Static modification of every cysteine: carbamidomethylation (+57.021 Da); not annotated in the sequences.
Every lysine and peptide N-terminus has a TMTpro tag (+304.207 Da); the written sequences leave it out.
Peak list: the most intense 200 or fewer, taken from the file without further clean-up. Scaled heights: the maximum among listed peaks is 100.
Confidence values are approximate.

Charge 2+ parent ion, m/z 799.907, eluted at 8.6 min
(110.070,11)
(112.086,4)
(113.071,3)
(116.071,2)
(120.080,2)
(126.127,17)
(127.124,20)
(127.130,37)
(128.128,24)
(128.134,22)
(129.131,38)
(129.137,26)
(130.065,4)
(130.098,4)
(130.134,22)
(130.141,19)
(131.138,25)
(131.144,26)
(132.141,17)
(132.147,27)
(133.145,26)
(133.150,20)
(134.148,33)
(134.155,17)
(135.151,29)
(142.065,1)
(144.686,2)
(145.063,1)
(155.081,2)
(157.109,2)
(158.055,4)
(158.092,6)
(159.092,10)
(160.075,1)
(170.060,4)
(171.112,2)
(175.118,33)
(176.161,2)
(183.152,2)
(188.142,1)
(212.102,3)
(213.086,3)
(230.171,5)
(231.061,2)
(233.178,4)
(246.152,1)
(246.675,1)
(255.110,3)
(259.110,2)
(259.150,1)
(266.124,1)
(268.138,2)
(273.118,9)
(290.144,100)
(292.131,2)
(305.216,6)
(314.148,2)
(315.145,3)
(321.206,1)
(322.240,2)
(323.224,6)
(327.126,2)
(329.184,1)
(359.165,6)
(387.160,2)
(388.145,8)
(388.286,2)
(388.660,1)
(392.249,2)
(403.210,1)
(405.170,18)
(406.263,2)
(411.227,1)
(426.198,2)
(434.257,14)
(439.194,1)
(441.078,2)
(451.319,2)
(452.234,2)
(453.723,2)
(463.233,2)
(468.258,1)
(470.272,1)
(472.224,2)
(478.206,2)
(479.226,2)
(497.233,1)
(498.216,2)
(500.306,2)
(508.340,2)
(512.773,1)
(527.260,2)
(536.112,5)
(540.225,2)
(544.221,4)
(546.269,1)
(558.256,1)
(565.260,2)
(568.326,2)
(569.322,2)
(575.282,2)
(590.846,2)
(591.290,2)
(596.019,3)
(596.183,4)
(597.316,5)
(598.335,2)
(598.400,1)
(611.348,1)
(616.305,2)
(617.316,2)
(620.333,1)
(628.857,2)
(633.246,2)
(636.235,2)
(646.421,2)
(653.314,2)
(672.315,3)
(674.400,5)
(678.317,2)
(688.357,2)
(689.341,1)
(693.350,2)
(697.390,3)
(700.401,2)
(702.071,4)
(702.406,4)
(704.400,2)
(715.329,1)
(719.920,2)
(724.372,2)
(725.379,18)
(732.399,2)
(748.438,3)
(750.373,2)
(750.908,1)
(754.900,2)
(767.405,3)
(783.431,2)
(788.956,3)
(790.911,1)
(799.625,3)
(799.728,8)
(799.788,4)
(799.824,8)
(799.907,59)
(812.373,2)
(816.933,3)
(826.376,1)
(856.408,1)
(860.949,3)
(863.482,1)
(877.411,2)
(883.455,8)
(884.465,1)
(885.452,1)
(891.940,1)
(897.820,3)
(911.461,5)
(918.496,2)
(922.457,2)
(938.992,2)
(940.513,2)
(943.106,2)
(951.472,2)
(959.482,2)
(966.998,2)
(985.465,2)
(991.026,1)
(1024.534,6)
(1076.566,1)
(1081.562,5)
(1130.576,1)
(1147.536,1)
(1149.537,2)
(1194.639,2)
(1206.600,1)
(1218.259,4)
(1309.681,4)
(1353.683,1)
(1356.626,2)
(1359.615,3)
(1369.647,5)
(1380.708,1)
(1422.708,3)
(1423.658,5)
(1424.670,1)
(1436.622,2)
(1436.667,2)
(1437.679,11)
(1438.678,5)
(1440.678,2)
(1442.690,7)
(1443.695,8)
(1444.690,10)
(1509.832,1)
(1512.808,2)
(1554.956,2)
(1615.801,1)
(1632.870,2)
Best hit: EYQWIGLN[Deamidated]DR (confident, 99%)
Mods: deamidation on N8
Intensity explained: 68%
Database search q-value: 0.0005
Protein: Brevican core protein (BCAN, Q96GW7)
Organism: Homo sapiens
Measured neutral mass: 1597.799 Da
Residues whose order the peaks leave open: none
Assignments: R-NH3 immonium = 112.086, reporter = 126.127, reporter = 127.124, reporter = 127.130, reporter = 128.128, reporter = 128.134, reporter = 129.131, reporter = 129.137, reporter = 130.134, reporter = 130.141, reporter = 131.138, reporter = 131.144, reporter = 132.141, reporter = 132.147, reporter = 133.145, reporter = 133.150, reporter = 134.148, reporter = 134.155, reporter = 135.151, y1-H2O = 157.109, y1-NH3 = 158.092, W immonium = 159.092, int IG = 171.112, y1 = 175.118, int N[Deamidated]D = 231.061, y2-NH3 = 273.118, y2 = 290.144, int YQ = 292.131, int QW = 315.145, y3-H2O = 387.160, y3-NH3 = 388.145, y3 = 405.170, a1 = 406.263, b1 = 434.257, int WIGL = 470.272, int YQW = 478.206, y5-NH3 = 558.256, a2 = 569.322, y5 = 575.282, int YQWI = 591.290, b2 = 597.316, y6 = 688.357, a3 = 697.390, b3 = 725.379, precursor-H2O 2+ = 790.911, precursor 2+ = 799.907, a4 = 883.455, a4 13C = 884.465, b4 = 911.461, y8-NH3 = 985.465, b5 = 1024.534, b6 = 1081.562, y9-H2O = 1147.536, b7 = 1194.639, b8 = 1309.681

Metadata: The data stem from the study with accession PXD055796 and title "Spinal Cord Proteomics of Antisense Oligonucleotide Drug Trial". Taxon: Homo sapiens. Conditions of this sample: run type: fraction series; material: spinal cord tissue; extract: high-pH reversed-phase peptide fraction; fraction: 62. Protein cleavage by trypsin. Instrument and fragmentation method: Orbitrap Astral, HCD.